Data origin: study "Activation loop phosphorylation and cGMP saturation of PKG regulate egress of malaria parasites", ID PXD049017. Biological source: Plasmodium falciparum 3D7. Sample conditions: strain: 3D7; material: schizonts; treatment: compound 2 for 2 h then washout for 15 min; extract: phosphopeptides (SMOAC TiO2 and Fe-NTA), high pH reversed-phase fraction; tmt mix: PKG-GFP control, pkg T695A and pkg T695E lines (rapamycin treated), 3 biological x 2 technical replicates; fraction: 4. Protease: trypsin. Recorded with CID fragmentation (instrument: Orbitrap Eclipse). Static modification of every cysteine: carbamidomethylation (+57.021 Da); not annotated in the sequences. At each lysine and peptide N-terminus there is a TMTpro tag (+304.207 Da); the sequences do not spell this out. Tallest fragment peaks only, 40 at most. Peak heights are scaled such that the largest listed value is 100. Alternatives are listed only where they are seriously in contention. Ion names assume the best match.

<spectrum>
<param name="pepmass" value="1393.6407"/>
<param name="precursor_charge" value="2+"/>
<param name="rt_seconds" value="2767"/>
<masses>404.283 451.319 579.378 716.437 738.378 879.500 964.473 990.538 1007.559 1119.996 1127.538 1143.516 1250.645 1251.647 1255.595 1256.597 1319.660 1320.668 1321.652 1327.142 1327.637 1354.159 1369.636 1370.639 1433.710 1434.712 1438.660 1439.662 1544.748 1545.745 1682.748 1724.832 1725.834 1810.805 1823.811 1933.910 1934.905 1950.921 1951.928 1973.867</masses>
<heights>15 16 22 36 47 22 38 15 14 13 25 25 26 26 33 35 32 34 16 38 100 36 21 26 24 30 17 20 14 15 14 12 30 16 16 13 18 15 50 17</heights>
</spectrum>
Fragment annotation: [(451.319, "y1 +K"), (579.378, "y2 +Q"), (716.437, "y3 +H"), (879.500, "y4 +Y"), (1007.559, "y5 +Q"), (1250.645, "y7 +NE"), (404.283, "b1 +V"), (738.378, "b4 +SSC"), (964.473, "b6 +PE"), (1127.538, "b7 +Y"), (1255.595, "b8 +Q"), (1369.636, "b9 +N"), (990.538, "y5-17"), (1319.660, "y8-98"), (1433.710, "y9-98"), (1724.832, "y11-98"), (1950.921, "y13-98"), (1438.660, "b10-98"), (1251.647, "y7 iso1"), (1256.597, "b8 iso1"), (1320.668, "y8-98 iso1"), (1370.639, "b9 iso1"), (1434.712, "y9-98 iso1"), (1439.662, "b10-98 iso1")]
Putative peptide: VSSCPEYQNS[+79.9663]NEQYHQK
ID confidence: very high
Lower-ranked matches: nothing close
Modified residues: phosphorylation on S10 | Elemental formula: C103[13C]14H179N28[15N]4O42PS | Calculated monoisotopic mass: 2785.2664 Da | Share of listed intensity explained: 58% | Bonds covered: 12 of 16 | Protein: Uncharacterized protein (PF3D7_0822900, Q8IB63) | Location: 968-984 | Taxon: Plasmodium falciparum | Residues the ladder does not order: S2-C4, P5-E6, N11-E12